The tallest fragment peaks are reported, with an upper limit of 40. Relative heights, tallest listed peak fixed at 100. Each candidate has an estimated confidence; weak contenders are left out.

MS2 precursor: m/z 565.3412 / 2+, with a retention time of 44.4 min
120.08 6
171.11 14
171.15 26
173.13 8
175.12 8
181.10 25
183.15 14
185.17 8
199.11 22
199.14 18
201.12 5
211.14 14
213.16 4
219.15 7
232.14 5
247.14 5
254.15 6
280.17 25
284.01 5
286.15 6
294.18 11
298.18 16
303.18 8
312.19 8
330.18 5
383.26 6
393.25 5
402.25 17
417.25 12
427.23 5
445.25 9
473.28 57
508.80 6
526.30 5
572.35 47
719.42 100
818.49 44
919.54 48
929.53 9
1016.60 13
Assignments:
y1: 175.12
y2: 232.14
y3: 303.18
y4: 402.25
y5: 473.28
y6: 572.35
y7: 719.42
y8: 818.49
y9: 919.54
y10: 1016.60
y10^2+: 508.80
b2: 211.14
b3: 312.19
y3-NH3: 286.15
b3-H2O: 294.18
b4-H2O: 393.25
a2: 183.15
internal VA: 171.11
internal TV-CO: 173.13
internal PT-H2O: 181.10
internal PT: 199.11
internal TV: 201.12
internal VF-CO: 219.15
internal VF: 247.14
internal PTV-H2O: 280.17
internal PTV: 298.18
internal VFVA: 417.25
internal PTVF: 445.25
imm. F: 120.08
Peptide candidates: {"IPTVFVAVAGR": "99%"}
Modifications: none | Elemental formula: C53H88N14O13 | Calculated monoisotopic mass: 1128.6655 Da | Source protein: Bifunctional phosphoribosylaminoimidazole carboxylase/phosphoribosylaminoimidazole succinocarboxamide synthetase (PAICS, P22234) | Residues: 321-331 | Protein's organism: Homo sapiens | Neutral mass: 1128.668 Da | Order not shown by the fragments: none

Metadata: The specimen is from Homo sapiens. Method used for fragmentation: HCD.